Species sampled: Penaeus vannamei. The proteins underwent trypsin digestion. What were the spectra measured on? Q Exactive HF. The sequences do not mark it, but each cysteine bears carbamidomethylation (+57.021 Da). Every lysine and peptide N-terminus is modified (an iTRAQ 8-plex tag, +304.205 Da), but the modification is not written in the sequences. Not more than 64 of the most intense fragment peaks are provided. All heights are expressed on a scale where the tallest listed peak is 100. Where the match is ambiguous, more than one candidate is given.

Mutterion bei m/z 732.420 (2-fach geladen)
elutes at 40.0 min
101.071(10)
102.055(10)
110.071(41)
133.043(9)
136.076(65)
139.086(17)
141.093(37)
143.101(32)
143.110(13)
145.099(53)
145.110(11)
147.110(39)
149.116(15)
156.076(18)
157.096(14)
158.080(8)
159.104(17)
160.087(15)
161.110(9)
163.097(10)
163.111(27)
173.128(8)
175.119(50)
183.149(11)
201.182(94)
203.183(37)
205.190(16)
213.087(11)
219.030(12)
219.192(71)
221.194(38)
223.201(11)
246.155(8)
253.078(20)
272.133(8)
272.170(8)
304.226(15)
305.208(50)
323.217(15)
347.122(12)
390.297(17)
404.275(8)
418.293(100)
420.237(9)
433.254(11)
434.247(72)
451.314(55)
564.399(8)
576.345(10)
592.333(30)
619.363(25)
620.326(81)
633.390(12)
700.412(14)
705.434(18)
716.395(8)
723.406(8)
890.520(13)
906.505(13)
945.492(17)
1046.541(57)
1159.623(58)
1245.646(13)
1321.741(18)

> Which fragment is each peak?
175.12: y1, 272.13: y2-NH3, 390.30: a1, 418.29: b1, 633.39: b3, 700.41: y7, 723.41: p-H2O^2, 906.51: b6, 945.49: y9, 1046.54: y10

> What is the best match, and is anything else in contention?
LTNMAAVAVNR - high, 99%

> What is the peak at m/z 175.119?
m/z 175.119 represents y1, namely the last residue (R), charge 1+.